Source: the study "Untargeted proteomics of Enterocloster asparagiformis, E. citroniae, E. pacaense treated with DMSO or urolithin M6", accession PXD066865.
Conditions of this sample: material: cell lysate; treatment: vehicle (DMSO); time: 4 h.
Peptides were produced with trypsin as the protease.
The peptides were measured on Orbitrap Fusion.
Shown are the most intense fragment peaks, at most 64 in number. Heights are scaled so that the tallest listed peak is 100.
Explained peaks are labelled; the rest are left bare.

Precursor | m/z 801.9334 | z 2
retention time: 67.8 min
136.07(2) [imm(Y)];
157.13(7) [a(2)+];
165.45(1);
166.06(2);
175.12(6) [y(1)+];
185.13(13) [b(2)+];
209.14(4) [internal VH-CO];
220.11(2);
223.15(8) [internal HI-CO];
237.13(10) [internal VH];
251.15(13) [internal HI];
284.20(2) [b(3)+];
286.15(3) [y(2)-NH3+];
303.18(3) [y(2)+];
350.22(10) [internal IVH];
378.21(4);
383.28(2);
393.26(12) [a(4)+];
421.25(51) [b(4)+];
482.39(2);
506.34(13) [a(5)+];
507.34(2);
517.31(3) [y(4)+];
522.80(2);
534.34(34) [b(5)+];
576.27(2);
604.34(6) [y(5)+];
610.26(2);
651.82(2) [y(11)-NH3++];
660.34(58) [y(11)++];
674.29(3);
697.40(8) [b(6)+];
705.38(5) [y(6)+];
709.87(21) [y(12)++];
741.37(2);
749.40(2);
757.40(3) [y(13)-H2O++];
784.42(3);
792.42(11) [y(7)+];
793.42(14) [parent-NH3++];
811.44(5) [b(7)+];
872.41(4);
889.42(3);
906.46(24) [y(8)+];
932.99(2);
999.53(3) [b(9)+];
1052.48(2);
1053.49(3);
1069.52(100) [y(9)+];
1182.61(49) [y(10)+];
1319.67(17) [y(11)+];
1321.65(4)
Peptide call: AIVHIYNSTSTLQR (prob. 99%)
Mods: none
Chemical formula: C70H115N21O22
Monoisotopic mass: 1601.8526 Da
Error: -0.2 ppm
Backbone bonds with an ion: 11 of 13
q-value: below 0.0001
Measured neutral mass: 1601.852 Da